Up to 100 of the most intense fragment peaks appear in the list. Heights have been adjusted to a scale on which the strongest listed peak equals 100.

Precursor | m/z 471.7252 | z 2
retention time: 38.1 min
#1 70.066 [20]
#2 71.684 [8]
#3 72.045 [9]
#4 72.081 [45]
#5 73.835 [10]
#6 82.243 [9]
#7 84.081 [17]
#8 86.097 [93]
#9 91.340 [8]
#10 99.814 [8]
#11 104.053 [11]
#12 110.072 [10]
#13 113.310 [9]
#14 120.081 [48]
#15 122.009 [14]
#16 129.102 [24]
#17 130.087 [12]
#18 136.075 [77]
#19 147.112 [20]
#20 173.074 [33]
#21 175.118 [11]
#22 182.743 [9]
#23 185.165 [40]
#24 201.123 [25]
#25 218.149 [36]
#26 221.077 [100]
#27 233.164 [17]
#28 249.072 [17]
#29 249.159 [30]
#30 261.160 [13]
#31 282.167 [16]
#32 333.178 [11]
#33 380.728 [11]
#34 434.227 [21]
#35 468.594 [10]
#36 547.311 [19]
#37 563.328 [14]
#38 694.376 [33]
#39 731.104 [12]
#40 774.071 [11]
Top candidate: C[Methylthio]VFITDAK
Match confidence: near certain
PTMs: methylthio (MMTS) blocking on C1; Calculated mass: 941.4351 Da; Error: +0.8 ppm; Matched intensity: 60%; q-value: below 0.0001; Source protein: Fatty acid synthase (LOC113465291, A0A3Q0J0F2); Observed mass: 941.436 Da; Order not fixed by the main ion series: C1-V2
Annotated peaks:
y1	147.11
y2	218.15
y3	333.18
y4	434.23
y5	547.31
y6	694.38
b2	249.07
y1-H2O	129.10
y1-NH3	130.09
y2-NH3	201.12
a1	122.01
a2	221.08
int(FI-CO)	233.16
int(FI)	261.16
Imm-V	72.08
Imm-K-NH3	84.08
Imm-L/I	86.10
Imm-F	120.08

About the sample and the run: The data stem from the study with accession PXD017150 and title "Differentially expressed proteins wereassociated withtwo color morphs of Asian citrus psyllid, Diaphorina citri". The material is from Diaphorina citri. For digestion, trypsin was used. What were the spectra measured on? Q Exactive.